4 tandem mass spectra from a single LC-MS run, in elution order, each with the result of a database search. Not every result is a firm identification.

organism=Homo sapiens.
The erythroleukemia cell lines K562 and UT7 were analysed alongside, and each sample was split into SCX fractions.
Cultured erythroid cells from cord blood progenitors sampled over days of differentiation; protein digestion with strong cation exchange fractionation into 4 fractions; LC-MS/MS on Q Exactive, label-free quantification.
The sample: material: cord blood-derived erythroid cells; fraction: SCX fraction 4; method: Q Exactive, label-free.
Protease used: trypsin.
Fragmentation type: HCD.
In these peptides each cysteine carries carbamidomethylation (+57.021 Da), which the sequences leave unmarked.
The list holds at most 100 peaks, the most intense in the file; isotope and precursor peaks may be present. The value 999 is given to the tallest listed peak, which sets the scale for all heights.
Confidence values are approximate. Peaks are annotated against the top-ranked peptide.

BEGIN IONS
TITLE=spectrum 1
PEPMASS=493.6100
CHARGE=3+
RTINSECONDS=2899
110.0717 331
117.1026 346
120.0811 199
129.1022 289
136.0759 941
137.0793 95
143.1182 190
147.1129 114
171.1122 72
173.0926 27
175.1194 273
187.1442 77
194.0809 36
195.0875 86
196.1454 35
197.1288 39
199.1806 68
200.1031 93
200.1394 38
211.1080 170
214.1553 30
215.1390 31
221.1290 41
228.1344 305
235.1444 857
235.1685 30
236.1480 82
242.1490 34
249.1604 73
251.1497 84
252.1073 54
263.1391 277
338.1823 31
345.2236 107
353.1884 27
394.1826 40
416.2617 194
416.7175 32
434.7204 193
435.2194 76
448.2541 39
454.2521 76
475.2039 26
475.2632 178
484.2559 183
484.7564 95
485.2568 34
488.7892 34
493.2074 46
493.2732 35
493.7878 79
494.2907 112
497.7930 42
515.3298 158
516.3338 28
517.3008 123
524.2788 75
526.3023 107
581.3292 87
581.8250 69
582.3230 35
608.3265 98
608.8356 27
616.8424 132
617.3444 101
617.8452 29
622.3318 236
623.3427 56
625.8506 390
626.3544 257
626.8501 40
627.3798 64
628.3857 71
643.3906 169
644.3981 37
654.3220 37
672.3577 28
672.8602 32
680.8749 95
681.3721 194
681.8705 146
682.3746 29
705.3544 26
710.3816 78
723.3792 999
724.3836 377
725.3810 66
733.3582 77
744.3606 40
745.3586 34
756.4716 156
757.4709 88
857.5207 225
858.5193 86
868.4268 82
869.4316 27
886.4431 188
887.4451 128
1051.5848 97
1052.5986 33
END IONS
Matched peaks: 110.0717: immonium H | 175.1194: y_1 | 200.1394: a_2 | 211.1080: b_2-NH3 | 228.1344: b_2 | 242.1490: internal AGL | 345.2236: y_3 | 394.1826: internal AQGH | 416.2617: y_4 | 484.2559: b_5 | 485.2568: b_5 13C | 488.7892: y_9-H2O 2+ | 497.7930: y_9 2+ | 515.3298: y_5 | 516.3338: y_5 13C | 517.3008: y_10-H2O 2+ | 526.3023: y_10 2+ | 581.3292: y_11-H2O 2+ | 616.8424: y_12-H2O 2+ | 617.3444: y_12-H2O 2+ 13C | 617.8452: y_12-H2O 2+ 13C2 | 625.8506: y_12 2+ | 626.3544: y_12 2+ 13C | 626.8501: y_12 2+ 13C2 | 643.3906: y_6 | 644.3981: y_6 13C | 680.8749: y_13-H2O 2+ | 681.3721: y_13-NH3 2+ | 681.8705: y_13-NH3 2+ 13C | 682.3746: y_13-NH3 2+ 13C2 | 756.4716: y_7 | 757.4709: y_7 13C | 857.5207: y_8 | 858.5193: y_8 13C
Interpretation: VQAQGHTLQVAGLR selected as M+1 - good

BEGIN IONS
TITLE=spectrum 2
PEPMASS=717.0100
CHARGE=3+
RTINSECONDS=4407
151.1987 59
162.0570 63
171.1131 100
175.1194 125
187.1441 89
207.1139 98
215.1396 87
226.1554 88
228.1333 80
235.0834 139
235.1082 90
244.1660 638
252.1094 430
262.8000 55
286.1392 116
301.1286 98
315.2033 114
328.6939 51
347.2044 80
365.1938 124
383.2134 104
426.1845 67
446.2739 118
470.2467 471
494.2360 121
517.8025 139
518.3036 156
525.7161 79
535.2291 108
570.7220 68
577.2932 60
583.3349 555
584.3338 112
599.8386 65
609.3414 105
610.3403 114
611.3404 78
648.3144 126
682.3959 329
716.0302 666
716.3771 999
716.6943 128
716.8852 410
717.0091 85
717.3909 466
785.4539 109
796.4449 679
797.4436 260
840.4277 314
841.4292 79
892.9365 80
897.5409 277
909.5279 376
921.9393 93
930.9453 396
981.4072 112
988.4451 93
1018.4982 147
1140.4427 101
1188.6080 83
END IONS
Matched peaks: 175.1194: y_1 | 228.1333: internal LN | 235.0834: b_2-NH3 | 252.1094: b_2 | 365.1938: b_3 | 383.2134: y_3 | 426.1845: b_7 2+ | 470.2467: y_4 | 494.2360: b_4 | 570.7220: b_9 2+ | 583.3349: y_5 | 584.3338: y_5 13C | 682.3959: y_6 | 796.4449: y_7 | 797.4436: y_7 13C | 909.5279: y_8 | 1140.4427: b_9
Interpretation: NHIENQDECVLNVISHAR selected as M+1 - fair; alternatively NHIEN(deam)QDECVLNVISHAR - speculative; alternatively NHIENQ(deam)DECVLNVISHAR - speculative

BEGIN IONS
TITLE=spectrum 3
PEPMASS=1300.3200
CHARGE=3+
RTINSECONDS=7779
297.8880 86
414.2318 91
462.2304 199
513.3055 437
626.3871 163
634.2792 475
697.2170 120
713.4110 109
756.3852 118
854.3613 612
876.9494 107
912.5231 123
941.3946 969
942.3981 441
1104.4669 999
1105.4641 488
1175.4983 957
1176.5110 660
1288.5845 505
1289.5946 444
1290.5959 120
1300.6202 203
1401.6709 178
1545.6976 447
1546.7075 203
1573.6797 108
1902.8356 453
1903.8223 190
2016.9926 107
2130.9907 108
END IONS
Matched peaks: 414.2318: b_4 | 462.2304: y_4 | 513.3055: b_5 | 626.3871: b_6 | 634.2792: y_6 | 713.4110: b_7 | 854.3613: y_8 | 912.5231: b_9 | 941.3946: y_9 | 942.3981: y_9 13C | 1104.4669: y_10 | 1105.4641: y_10 13C | 1175.4983: y_11 | 1176.5110: y_11 13C | 1288.5845: y_12 | 1289.5946: y_12 13C | 1290.5959: y_12 13C2 | 1401.6709: y_13 | 1545.6976: y_15 | 1546.7075: y_15 13C | 1902.8356: y_18
Interpretation: ALTQVLSQANTGGVQSTLLLNNEGSLLAYSGYGDTDAR selected as M+1 - fair; alternatively ALTQVLSQAN(deam)TGGVQSTLLLNNEGSLLAYSGYGDTDAR - speculative; alternatively ALTQVLSQANTGGVQ(deam)STLLLNNEGSLLAYSGYGDTDAR - speculative

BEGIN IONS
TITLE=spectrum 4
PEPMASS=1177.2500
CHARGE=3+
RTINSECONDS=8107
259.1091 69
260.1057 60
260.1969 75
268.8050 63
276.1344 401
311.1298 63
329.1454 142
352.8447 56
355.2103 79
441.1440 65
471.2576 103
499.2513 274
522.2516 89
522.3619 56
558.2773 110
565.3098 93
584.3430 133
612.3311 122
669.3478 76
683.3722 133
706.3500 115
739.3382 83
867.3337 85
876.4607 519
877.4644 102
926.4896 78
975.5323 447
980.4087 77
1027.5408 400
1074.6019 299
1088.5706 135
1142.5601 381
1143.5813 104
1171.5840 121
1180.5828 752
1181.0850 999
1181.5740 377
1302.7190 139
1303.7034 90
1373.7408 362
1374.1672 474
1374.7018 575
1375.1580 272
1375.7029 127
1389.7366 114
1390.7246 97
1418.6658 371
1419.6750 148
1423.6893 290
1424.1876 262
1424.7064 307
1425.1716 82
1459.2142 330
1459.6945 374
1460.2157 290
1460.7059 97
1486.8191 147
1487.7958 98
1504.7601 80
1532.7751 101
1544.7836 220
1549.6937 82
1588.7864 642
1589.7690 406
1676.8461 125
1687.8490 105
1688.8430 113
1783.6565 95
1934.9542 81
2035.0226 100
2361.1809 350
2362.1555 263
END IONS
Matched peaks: 329.1454: b_4 | 471.2576: a_6 | 499.2513: b_6 | 565.3098: y_4 | 584.3430: a_7 | 612.3311: b_7 | 683.3722: b_8 | 1088.5706: y_8 | 1171.5840: y_21-H2O 2+ | 1180.5828: y_21 2+ | 1181.0850: y_21 2+ 13C | 1374.1672: y_24 2+ | 1389.7366: y_11 | 1423.6893: y_25 2+ | 1424.1876: y_25 2+ 13C | 1424.7064: b_15 | 1459.2142: y_26 2+ | 1504.7601: y_12 | 1676.8461: y_14
Interpretation: AAGELGIAVCNIPSAAVEETADSTICHILNLYR selected as M+1 - good